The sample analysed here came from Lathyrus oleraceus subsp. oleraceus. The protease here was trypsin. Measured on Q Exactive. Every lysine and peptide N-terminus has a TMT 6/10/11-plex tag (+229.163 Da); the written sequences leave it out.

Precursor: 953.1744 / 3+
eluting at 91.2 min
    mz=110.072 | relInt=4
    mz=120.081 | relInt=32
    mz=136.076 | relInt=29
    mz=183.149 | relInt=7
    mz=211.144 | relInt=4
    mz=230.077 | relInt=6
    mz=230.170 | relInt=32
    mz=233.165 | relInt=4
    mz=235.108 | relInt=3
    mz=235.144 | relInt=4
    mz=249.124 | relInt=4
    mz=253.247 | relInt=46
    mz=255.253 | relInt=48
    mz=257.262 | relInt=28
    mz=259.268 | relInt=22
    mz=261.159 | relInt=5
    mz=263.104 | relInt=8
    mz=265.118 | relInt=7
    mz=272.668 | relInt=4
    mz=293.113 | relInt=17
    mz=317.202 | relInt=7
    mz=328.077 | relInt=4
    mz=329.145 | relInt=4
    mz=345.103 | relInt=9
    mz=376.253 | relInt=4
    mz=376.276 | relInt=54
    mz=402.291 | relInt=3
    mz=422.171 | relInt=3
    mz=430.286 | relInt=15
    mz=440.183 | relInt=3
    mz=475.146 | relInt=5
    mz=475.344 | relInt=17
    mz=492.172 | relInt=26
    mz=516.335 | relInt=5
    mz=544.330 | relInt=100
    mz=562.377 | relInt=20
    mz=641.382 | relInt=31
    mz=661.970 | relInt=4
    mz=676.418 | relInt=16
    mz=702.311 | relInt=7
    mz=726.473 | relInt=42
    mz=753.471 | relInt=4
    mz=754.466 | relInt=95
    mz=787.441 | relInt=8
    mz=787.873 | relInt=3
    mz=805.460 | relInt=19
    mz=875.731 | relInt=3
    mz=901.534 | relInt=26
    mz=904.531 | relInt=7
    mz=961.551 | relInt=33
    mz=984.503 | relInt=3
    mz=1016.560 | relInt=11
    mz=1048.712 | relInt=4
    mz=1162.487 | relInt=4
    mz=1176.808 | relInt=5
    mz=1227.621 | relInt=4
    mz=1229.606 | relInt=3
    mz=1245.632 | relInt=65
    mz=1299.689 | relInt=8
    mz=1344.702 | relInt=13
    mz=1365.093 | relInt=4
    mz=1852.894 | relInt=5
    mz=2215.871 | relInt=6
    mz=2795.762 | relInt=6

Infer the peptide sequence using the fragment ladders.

The precursor, m/z 953.1744 with charge state 3+, has neutral mass 2856.501 Da.

y ions in order from the C-terminus, measured from water plus a proton (19.018):
y1 376.276: +357.258 = K(+229.16)
y2 475.344: +99.068 = V
y3 562.377: +87.033 = S
y4 676.418: +114.041 = N
y5 805.460: +129.042 = E
y6 904.531: +99.071 = V
y7 961.551: +57.020 = G
Between the last y ion and the whole peptide (MH+): 1895.96 = an open gap

For the b series, read from the N-terminus and start from a proton (1.007):
b1 317.202: +316.195 = S with the terminal +229.16
b2 430.286: +113.084 = L/I
b3 544.330: +114.044 = N
b4 641.382: +97.052 = P
b5 754.466: +113.084 = L/I
b6 901.534: +147.068 = F
b7 1016.560: +115.026 = D
b9 1245.632: +229.072 = a gap consistent with D + N
b10 1344.702: +99.070 = V

Between the cleavages of b 1344.702 and y 961.551, by the precursor mass: 552.26 = an open gap

The steps fix SLNPLFD[229.072]V[552.26]GVENSVK, where a mass stands for residues that they leave open. Any L could be I.

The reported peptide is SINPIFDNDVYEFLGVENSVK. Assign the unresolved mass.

229.072: ND, 229.070 by calculation
552.26: YEFL, 552.258 by calculation
Its calculated mass is 2856.495 Da, and the precursor gives 2856.501.

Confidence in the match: confident, 99%
Fragment matches: 376.28 [y1 +K], 475.34 [y2 +V], 562.38 [y3 +S], 676.42 [y4 +N], 805.46 [y5 +E], 904.53 [y6 +V], 961.55 [y7 +G], 317.20 [b1 +S], 430.29 [b2 +I], 544.33 [b3 +N], 641.38 [b4 +P], 754.47 [b5 +I], 901.53 [b6 +F], 1016.56 [b7 +D], 1245.63 [b9 +ND], 1344.70 [b10 +V], 1227.62 [b9-H2O], 402.29 [a2], 516.34 [a3], 726.47 [a5], 183.15 [PI-CO internal], 211.14 [PI internal], 230.08 [DN internal], 233.17 [IF-CO internal], 235.11 [FD-CO internal], 261.16 [IF internal], 263.10 [FD internal], 265.12 [YE-CO internal], 293.11 [YE internal], 329.15 [NDV internal], 345.10 [DND internal], 422.17 [YEF-H2O internal], 440.18 [YEF internal], 492.17 [FDND internal], 702.31 [PIFDND internal], 120.08 [imm F], 136.08 [imm Y], 230.17 [whole tag]